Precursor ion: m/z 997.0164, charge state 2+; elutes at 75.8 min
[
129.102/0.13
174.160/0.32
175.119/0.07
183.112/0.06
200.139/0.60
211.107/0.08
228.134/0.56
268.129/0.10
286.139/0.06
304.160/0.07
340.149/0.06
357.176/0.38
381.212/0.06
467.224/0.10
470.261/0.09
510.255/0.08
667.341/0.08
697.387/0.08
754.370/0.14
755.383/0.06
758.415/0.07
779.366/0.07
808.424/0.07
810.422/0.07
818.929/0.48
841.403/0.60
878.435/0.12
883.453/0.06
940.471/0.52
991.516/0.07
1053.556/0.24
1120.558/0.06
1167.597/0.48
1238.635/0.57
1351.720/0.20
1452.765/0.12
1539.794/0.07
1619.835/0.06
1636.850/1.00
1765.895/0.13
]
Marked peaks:
m/z 175.12: y1 +R
m/z 304.16: y2 +E
m/z 467.22: y3 +Y
m/z 667.34: y5 +SL
m/z 754.37: y6 +S
m/z 841.40: y7 +S
m/z 1167.60: y10 +NLV
m/z 1238.64: y11 +A
m/z 1351.72: y12 +L
m/z 1452.77: y13 +T
m/z 1539.79: y14 +S
m/z 1636.85: y15 +P
m/z 818.93: y15(2+)
m/z 1765.90: y16 +E
m/z 883.45: y16(2+)
m/z 228.13: b2 +NI
m/z 357.18: b3 +E
m/z 940.47: b9
m/z 1053.56: b10 +L
m/z 1619.84: y15-17
m/z 810.42: y15-17(2+)
m/z 211.11: b2-17
m/z 340.15: b3-17
m/z 808.42: b8-18
m/z 200.14: a2
m/z 268.13: int PST-18
m/z 286.14: int PST
m/z 470.26: int PSTLA
Assignment: NIEPSTLANLVSSSLYER (prob. 99%)
Cleavages seen: 15 of 17; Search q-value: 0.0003; Protein: Proteasome subunit beta (PUP3, A0A1D8PRB6); Protein's organism: Candida albicans; Order not shown by the fragments: N1-I2, S14-L15

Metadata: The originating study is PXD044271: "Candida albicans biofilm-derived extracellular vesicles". The specimen is from Candida albicans. Protein cleavage by trypsin. MS/MS acquired on Q Exactive HF.